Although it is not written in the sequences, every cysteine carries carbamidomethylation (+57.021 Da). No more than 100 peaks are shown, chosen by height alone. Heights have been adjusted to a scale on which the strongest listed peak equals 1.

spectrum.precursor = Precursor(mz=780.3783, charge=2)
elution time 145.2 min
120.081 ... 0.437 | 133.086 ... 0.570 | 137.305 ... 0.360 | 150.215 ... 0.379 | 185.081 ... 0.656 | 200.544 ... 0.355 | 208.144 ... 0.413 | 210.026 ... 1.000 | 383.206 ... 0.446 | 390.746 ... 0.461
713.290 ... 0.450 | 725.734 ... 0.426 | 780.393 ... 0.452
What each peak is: b6 = 713.290
Candidate: HQMGCVSQMLIQK, probability 60%; alternatively none of these, probability 40%
Measured neutral mass: 1558.742 Da

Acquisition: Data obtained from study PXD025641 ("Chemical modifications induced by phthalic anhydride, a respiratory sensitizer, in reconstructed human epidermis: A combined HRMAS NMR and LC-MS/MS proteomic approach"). Sample: Homo sapiens. Sample details: material: reconstructed human epidermis; treatment: phthalic anhydride (13C). Proteins were digested with trypsin. For these measurements the instrument was Q Exactive HF.